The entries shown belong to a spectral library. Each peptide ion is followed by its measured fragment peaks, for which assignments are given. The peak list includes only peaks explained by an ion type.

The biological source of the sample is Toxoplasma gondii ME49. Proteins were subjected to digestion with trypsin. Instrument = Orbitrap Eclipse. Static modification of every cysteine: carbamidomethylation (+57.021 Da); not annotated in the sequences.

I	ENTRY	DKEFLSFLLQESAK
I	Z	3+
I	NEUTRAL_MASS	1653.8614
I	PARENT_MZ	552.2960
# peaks
[675.367,100](y6) [120.080,65](Imm-F) [562.283,52](y5) [788.450,40](y7) [545.259,31](y5-NH3) [867.425,29](b7)
[434.224,23](y4) [720.357,22](b6) [305.181,19](y3) [544.269,19](y5-H2O) [702.346,15](b6-H2O) [129.101,15](y1-H2O)
[147.112,13](y1) [242.149,13](internal-LQ) [520.241,12](b4) [849.419,11](b7-H2O) [633.328,9](b5) [980.506,9](b8)
[1022.552,8](y9) [936.518,8](y8 isotope) [935.514,8](y8)
How sure: 0.99

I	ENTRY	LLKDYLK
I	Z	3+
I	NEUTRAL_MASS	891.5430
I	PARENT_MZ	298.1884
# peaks
[86.096,100](Imm-L/I) [84.080,65](Imm-K-NH3) [129.102,61](y1-H2O) [251.103,20](internal-DY-CO) [147.113,19](y1) [130.086,17](y1-NH3)
[279.098,11](internal-DY) [260.197,11](y2) [136.075,11](Imm-Y) [538.288,8](y4) [666.384,6](y5) [423.261,6](y3)
[244.129,6](internal-KD) [357.213,4](internal-LKD) [407.194,4](internal-KDY) [199.180,4](a2) [242.187,4](y2-H2O) [520.277,3](y4-H2O)
[101.107,2](Imm-K)
How sure: 0.99

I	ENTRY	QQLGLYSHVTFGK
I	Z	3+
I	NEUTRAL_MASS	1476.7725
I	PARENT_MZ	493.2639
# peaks
[120.081,100](Imm-F) [136.075,92](Imm-Y) [110.071,47](Imm-H) [554.795,37](y10++) [129.102,35](y1-H2O) [775.409,34](y7)
[452.251,30](y4) [469.741,30](y8++) [240.098,28](b2-NH3) [938.478,27](y8) [204.134,26](y2) [344.694,26](y6++)
[487.260,24](precursor-H2O+++) [551.318,20](y5) [147.113,20](y1) [688.382,17](y6) [143.118,16](internal-LG-CO) [611.341,15](y11++)
[130.086,15](y1-NH3) [657.334,15](b12-H2O++) [171.113,13](internal-LG)
How sure: 0.99